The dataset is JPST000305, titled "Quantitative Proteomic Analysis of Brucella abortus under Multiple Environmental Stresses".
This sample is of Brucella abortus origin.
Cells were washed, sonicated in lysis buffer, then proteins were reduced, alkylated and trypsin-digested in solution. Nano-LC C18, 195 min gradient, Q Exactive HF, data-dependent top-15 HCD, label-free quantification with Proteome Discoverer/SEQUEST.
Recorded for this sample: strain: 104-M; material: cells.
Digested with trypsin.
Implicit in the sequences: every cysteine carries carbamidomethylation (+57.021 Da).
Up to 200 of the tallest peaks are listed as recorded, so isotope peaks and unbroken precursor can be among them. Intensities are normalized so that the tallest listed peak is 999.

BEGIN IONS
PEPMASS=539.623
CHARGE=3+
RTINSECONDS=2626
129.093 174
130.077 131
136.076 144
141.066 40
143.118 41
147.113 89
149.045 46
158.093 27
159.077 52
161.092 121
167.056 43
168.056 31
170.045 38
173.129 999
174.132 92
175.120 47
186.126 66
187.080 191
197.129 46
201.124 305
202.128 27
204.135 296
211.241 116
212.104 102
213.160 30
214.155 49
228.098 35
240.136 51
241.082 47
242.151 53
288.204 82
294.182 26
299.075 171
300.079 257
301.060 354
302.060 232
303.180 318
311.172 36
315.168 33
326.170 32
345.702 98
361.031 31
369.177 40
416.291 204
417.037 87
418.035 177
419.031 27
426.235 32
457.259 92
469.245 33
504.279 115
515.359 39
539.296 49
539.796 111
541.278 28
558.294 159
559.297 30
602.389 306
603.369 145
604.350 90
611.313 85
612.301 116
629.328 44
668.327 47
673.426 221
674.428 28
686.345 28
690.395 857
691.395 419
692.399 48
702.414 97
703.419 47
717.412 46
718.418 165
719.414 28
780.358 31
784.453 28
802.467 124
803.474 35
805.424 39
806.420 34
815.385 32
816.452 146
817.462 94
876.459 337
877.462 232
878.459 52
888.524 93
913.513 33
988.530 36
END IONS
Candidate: QITTNAGEEASVIVGK
Match probability: 99%
Modifications: none
Monoisotopic mass: 1615.8417 Da
Cleavages seen: 11 of 15
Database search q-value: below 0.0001
Protein's organism: Brucella abortus
Neutral mass: 1615.847 Da
Order not fixed by the main ion series: Q1-I2, T3-N5, I13-V14
Fragment matches:
- 147.113: y1+
- 204.135: y2+
- 416.291: y4+
- 515.359: y5+
- 602.389: y6+
- 673.426: y7+
- 802.467: y8+
- 988.530: y10+
- 242.151: b2+
- 558.294: b5+
- 629.328: b6+
- 686.345: b7+
- 815.385: b8+
- 186.126: y2-H2O+
- 784.453: y8-H2O+
- 913.513: y9-H2O+
- 457.259: y9-H2O++
- 326.170: b3-NH3+
- 426.235: b4-H2O+
- 611.313: b6-H2O+
- 612.301: b6-NH3+
- 668.327: b7-H2O+
- 214.155: a2+
- 559.297: b5+ M+1
- 674.428: y7+ M+1
- 803.474: y8+ M+1